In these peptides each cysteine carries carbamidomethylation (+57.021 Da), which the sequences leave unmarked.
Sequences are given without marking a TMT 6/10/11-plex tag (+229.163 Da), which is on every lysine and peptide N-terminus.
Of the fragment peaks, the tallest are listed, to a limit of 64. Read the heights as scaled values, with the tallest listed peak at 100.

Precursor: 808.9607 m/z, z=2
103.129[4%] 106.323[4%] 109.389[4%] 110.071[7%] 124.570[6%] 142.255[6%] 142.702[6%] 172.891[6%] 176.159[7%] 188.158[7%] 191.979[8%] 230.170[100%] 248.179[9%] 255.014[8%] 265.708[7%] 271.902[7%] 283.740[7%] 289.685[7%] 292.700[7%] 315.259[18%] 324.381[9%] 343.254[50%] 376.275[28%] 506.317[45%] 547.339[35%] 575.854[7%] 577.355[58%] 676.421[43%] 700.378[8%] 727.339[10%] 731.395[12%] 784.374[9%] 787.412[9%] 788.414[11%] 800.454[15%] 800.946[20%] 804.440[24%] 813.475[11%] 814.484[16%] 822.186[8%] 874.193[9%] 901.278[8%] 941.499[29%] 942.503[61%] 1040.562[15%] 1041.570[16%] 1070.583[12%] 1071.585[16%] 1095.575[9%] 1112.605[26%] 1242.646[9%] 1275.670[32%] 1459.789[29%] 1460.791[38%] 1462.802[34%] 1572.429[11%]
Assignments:
- 230.170: whole tag
- 577.355: b3
- 343.254: b1
- 506.317: b2
- 676.421: b4
- 547.339: y3
- 941.499: y6
- 376.275: y1
- 804.440: y5
- 315.259: a1
- 1071.585: b7 isotope
- 1041.570: y7 isotope
- 1040.562: y7
- 800.454: precursor-NH3++
- 1070.583: b7
- 813.475: b5
- 787.412: y5-NH3
- 110.071: immonium H
Peptide call: LYAVHQEGNK, 99%
PTMs: only the fixed ones | Calculated mass: 1615.9088 Da | Backbone bonds with an ion: 7 of 9 | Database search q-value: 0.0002 | Species: Felis catus | Stretches of unproven order: Q6-E7, G8-N9

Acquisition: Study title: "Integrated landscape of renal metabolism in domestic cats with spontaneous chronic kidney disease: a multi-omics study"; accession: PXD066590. The origin of the sample is Felis catus. Sample details: material: kidney cortex. Enzymatic digestion was performed using trypsin. Note that the instrument was Orbitrap Fusion Lumos.